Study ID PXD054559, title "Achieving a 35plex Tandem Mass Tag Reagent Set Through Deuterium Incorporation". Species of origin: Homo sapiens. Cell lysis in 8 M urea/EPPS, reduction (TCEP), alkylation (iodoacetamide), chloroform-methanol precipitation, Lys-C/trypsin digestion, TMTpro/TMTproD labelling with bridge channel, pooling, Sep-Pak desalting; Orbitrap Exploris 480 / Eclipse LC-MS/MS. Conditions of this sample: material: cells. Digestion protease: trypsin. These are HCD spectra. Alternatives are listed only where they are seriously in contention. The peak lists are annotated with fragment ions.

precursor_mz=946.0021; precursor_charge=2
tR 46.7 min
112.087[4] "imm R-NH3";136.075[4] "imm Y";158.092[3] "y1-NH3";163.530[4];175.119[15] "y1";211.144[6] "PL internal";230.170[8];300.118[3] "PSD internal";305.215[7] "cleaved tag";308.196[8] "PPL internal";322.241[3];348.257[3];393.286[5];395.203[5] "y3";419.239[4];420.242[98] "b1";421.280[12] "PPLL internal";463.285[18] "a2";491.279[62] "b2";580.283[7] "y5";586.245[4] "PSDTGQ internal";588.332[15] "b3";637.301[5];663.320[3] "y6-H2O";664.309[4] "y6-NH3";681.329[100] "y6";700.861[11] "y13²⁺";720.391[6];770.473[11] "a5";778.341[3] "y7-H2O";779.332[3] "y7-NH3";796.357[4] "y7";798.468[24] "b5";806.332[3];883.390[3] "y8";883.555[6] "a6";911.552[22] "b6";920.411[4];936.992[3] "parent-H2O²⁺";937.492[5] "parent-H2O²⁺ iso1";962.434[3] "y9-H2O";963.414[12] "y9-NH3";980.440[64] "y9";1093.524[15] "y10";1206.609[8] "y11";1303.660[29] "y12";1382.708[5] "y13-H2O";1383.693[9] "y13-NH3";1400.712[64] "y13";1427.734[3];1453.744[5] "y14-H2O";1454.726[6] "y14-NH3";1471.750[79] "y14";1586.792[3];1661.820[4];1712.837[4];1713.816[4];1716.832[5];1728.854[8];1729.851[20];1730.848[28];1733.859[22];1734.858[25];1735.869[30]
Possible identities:
#1 (tmtpro)-DAPPLLPSDTGQGYR - 99%
Calculated monoisotopic mass: 1889.9808 Da | Precursor error: +4.7 ppm | Explained intensity: 79% | Bonds covered: 12 of 14 | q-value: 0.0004 | Source protein: DNA methyltransferase 1-associated protein 1 (DMAP1, Q9NPF5) | Taxon: Homo sapiens